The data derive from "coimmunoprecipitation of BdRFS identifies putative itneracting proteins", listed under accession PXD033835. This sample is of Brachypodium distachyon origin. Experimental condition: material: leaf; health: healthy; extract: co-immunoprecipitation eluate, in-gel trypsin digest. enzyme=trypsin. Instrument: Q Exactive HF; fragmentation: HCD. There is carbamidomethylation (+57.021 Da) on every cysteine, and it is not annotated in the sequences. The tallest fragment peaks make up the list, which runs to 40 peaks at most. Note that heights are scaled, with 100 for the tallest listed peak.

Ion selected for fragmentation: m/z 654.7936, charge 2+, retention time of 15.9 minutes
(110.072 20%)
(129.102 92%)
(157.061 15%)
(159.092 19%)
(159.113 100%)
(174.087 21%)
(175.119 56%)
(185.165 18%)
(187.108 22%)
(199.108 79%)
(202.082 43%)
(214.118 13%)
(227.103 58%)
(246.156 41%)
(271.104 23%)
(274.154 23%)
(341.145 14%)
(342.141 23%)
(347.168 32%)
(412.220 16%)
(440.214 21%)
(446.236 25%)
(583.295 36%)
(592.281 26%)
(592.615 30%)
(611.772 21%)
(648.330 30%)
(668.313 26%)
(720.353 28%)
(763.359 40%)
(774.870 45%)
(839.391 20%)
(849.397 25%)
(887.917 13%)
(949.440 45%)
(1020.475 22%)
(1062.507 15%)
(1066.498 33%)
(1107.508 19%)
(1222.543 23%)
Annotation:
159.092 imm W
174.087 a2+
175.119 y1+
202.082 b2+
246.156 y2+
271.104 b3-H2O+
342.141 b4-H2O+
648.330 y6+
763.359 y7+
949.440 y8+
1020.475 y9+
1107.508 y10+
Likeliest peptide: NSSAWDSLSDAR 99%
Elemental formula: C53H81N17O22
Calculated monoisotopic mass: 1307.5742 Da
Precursor mass error: -1.2 ppm
Explained intensity: 30%
Cleavages seen: 7 of 11
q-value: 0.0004
Protein: oligopeptidase A (LOC100843578, A0A2K2D639)
Location: 202-213
Residues the ladder does not order: N1-S2, S7-D10
Likely co-fragmented peptide: SVPEGGVICNVEHHVGDR, charge 3, m/z 654.31; its peaks: b2+ 187.108, y3+ 347.168, y4+ 446.236, y5+ 583.295, y6+ 720.353, y7+ 849.397, y9+ 1062.507, y10+ 1222.543